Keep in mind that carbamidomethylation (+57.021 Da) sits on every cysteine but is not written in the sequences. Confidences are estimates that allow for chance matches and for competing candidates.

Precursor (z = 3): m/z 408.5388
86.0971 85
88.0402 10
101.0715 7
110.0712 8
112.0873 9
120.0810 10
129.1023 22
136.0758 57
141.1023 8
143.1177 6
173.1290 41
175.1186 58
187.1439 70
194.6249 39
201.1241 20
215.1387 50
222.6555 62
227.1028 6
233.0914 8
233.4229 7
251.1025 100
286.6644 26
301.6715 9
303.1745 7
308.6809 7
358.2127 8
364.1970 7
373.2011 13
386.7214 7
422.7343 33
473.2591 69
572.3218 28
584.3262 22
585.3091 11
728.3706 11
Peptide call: DYTVEGDLRR
Probability: 0.99
Alternatives: none close
Modified residues: none; Molecular formula: C51H82N16O19; Explained intensity: 62%; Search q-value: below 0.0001; Precursor neutral mass: 1222.595 Da; Residues whose order the peaks leave open: D1-Y2, G6-D7, L8-R9
Fragment matches: 86.10 is Imm-L/I; 88.04 is a1; 112.09 is Imm-R-NH3; 136.08 is Imm-Y; 173.13 is TV-CO internal; 175.12 is y1; 201.12 is TV internal; 222.66 is y3++; 251.10 is a2; 308.68 is y5++; 364.20 is y6-H2O++; 373.20 is y6++; 422.73 is y7++; 473.26 is y8++; 728.37 is y6-NH3

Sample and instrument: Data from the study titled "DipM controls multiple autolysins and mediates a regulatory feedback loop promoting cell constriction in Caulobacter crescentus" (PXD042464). The biological source of the sample is Caulobacter vibrioides. Conditions of this sample: strain: NA1000 derivative; material: cells; extract: anti-FLAG co-immunoprecipitation after formaldehyde crosslinking. The proteins underwent trypsin digestion. Acquired on Q Exactive Plus with HCD.